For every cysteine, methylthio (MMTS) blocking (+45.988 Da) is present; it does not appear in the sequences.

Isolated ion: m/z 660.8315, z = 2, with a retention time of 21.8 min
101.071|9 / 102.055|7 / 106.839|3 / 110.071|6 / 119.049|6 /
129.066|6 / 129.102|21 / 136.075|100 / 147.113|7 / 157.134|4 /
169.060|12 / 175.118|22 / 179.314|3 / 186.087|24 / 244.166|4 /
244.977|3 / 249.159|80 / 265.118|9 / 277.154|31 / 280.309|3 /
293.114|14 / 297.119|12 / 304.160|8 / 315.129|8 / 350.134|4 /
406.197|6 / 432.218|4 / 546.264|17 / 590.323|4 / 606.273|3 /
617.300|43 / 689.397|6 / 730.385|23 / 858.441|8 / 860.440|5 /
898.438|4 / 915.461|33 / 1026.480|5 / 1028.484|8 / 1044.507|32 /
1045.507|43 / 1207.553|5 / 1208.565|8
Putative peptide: IYEGQLANQER
Est. probability: 0.99
Chemical formula: C56H89N17O20
Matched intensity: 75%
Backbone bonds with an ion: 9 of 10
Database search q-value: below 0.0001
Order taken from the database: I1-Y2
Labelled peaks:
101.071|9 immonium Q / 102.055|7 immonium E / 106.839|3 n/a / 110.071|6 n/a / 119.049|6 n/a /
129.066|6 n/a / 129.102|21 n/a / 136.075|100 immonium Y / 147.113|7 n/a / 157.134|4 n/a /
169.060|12 n/a / 175.118|22 y1 / 179.314|3 n/a / 186.087|24 int GQ / 244.166|4 n/a /
244.977|3 n/a / 249.159|80 a2 / 265.118|9 int YE-CO / 277.154|31 b2 / 280.309|3 n/a /
293.114|14 int YE / 297.119|12 int EGQ-H2O / 304.160|8 y2 / 315.129|8 int EGQ / 350.134|4 int YEG /
406.197|6 b3 / 432.218|4 y3 / 546.264|17 y4 / 590.323|4 n/a / 606.273|3 n/a /
617.300|43 y5 / 689.397|6 n/a / 730.385|23 y6 / 858.441|8 y7 / 860.440|5 n/a /
898.438|4 y8-NH3 / 915.461|33 y8 / 1026.480|5 n/a / 1028.484|8 n/a / 1044.507|32 y9 /
1045.507|43 n/a / 1207.553|5 n/a / 1208.565|8 n/a

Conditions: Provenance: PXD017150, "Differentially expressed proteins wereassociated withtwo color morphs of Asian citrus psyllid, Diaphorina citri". The origin of the sample is Diaphorina citri. Protein cleavage by trypsin. The instrument in this experiment was Q Exactive.